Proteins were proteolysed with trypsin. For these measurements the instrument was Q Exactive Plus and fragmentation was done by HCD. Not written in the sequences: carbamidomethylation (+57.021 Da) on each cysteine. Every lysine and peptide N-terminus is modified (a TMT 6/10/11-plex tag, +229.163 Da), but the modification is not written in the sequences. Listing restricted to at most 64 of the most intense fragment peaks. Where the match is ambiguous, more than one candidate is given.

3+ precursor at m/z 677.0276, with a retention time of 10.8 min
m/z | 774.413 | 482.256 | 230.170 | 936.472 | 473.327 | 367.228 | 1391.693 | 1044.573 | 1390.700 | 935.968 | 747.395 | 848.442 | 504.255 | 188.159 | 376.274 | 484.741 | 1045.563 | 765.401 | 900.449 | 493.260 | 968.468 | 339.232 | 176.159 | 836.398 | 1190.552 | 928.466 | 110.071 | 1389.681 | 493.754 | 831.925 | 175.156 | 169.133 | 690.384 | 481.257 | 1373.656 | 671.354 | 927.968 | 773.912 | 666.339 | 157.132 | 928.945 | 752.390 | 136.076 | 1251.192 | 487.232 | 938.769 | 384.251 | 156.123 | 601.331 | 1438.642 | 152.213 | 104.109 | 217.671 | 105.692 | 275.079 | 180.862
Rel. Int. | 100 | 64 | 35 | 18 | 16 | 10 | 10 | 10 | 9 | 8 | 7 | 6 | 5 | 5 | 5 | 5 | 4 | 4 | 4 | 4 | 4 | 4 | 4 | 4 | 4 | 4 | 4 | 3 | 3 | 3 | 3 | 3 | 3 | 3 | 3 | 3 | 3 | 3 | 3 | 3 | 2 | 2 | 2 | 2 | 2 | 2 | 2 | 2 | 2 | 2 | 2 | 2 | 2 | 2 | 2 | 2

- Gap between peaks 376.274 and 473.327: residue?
  Taking the difference yields 97.053, in agreement with proline (P), residue mass 97.053.

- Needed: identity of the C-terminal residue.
  Lysine (K).

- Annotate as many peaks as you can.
    376.27 y1+
  473.33 y2+
  690.38 y4+
  747.40 y5+
  848.44 y6+
  1044.57 y8+
  774.41 y12++
  831.93 y13++
  367.23 b1+
  482.26 b2+
  666.34 b4+
  493.26 b6++
  765.40 y12-H2O++
  968.47 b6-NH3+
  484.74 b6-NH3++
  339.23 a1+
  671.35 prec-NH3+++
  275.08 internal GGC
  504.26 internal PSYR
  110.07 H immonium
  136.08 Y immonium
  230.17 intact tag

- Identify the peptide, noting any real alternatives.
  HDPSYRPVTGGCPK
Confidence: 99%

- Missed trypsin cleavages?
  It has none.